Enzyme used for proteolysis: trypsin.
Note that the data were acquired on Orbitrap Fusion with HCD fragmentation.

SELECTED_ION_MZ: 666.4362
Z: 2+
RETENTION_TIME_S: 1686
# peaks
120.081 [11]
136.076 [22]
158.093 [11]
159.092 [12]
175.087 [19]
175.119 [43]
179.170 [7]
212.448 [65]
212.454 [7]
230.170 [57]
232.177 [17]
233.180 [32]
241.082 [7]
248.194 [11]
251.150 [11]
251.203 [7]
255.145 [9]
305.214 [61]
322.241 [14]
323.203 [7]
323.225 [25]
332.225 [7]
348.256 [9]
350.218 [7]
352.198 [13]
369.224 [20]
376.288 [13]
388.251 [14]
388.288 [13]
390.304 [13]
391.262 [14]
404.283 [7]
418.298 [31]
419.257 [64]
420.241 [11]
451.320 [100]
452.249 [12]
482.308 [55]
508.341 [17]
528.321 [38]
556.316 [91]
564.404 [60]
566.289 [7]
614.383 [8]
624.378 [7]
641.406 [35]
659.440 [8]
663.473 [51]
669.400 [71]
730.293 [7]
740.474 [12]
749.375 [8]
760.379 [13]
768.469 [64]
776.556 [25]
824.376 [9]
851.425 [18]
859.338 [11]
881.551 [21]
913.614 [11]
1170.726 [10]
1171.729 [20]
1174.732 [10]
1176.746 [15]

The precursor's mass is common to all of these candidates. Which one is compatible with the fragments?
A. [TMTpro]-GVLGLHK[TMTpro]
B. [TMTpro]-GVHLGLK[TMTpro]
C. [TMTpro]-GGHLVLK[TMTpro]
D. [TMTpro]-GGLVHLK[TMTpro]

The answer is C, [TMTpro]-GGHLVLK[TMTpro].

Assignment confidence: high
What each peak is: internal-HL 251.150, tag ion 305.214, internal-HLV 350.218, a2 391.262, b2 419.257, y1 451.320, a3 528.321, b3 556.316, y2 564.404, a4 641.406, y3 663.473, b4 669.400, a5 740.474, b5 768.469, y4 776.556, b6 881.551, y5 913.614